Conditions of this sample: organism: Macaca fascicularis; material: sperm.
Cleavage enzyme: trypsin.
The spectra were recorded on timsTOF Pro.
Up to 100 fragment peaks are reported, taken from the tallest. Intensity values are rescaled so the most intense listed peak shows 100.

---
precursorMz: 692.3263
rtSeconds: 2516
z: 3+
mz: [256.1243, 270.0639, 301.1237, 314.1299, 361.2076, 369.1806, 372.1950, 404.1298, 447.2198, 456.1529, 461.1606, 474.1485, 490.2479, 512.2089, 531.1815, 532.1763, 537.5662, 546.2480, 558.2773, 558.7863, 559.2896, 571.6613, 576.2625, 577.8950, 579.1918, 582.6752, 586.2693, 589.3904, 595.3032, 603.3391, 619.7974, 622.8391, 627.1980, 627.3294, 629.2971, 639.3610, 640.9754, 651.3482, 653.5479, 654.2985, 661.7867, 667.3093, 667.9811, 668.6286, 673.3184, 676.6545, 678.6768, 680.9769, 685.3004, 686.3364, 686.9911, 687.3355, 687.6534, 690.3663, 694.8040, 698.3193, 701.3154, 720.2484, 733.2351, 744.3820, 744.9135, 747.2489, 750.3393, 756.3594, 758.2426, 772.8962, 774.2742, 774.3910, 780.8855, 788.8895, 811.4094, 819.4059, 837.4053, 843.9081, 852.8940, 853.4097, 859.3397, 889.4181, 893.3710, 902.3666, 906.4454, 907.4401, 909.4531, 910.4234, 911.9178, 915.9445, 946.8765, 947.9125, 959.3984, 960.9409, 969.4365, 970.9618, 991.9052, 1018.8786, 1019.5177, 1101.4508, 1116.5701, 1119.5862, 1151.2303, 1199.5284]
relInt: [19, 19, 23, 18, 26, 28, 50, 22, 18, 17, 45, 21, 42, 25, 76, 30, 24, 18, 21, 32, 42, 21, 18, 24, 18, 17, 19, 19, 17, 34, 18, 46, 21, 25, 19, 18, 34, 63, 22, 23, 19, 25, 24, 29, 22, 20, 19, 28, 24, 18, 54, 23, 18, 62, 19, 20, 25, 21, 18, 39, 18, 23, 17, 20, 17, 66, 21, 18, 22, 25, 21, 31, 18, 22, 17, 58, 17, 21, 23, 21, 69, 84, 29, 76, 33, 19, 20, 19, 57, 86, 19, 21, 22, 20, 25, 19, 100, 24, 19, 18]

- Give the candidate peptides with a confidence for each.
  GPTDC(cam)GWGKPISESLESVR
Confidence: 99%

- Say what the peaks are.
  - 256.1243: b3
- 301.1237: internal GWG
- 314.1299: internal PTD
- 361.2076: y3
- 372.1950: internal WGK
- 404.1298: internal C(cam)GW
- 490.2479: y4
- 531.1815: b5
- 558.7863: y10^2
- 559.2896: y10^2 13C
- 576.2625: b11-H2O^2
- 603.3391: y5
- 622.8391: y11^2
- 627.3294: internal PISESL
- 651.3482: y12^2
- 673.3184: y18^3
- 690.3663: y6
- 744.3820: y13^2
- 772.8962: y14^2
- 774.2742: b7
- 819.4059: y7
- 843.9081: y15-H2O^2
- 852.8940: y15^2
- 889.4181: y8-NH3
- 906.4454: y8
- 910.4234: y16^2
- 959.3984: b9
- 960.9409: y17^2
- 1019.5177: y9
- 1116.5701: y10